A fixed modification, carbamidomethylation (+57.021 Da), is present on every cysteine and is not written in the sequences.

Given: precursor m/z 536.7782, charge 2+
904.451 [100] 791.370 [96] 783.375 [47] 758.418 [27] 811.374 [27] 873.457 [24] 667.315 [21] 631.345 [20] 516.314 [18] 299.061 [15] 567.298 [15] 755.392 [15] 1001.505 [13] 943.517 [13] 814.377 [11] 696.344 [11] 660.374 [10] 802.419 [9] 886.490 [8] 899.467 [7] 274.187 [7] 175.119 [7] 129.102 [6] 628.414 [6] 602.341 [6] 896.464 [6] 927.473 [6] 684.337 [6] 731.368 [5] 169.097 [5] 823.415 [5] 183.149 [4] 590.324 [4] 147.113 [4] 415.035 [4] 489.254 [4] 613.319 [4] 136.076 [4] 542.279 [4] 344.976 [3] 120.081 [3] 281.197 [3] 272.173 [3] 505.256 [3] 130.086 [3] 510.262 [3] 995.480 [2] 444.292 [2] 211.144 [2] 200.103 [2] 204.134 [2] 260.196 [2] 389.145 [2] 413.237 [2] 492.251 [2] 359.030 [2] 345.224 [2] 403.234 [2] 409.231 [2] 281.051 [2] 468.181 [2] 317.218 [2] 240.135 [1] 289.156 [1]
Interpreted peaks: 904.451: y7 | 791.370: y6 | 631.345: y5 | 516.314: y4 | 1001.505: y8 | 274.187: y2 | 175.119: y1 | 169.097: b2 | 183.149: internal-PL-CO | 211.144: internal-PL | 492.251: y8-H2O++ | 403.234: y3
Peptide call: APLCDLEVR (99%)
Modified residues: only the fixed ones
Molecular formula: C45H77N13O15S
Cleavages seen: 8 of 8
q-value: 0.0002
Observed mass: 1071.542 Da
Order taken from the database: none

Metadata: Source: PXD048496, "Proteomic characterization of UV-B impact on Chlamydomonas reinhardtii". The sample was taken from Chlamydomonas reinhardtii. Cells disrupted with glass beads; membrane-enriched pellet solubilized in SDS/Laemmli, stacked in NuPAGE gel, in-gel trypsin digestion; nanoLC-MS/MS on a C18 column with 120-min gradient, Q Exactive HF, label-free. Conditions of this sample: material: cells, membrane-enriched pellet; treatment: control (UV-B blocked); time: 16 h; medium: High Salt Medium. Peptides were generated by digestion with trypsin. The instrument used was Q Exactive HF.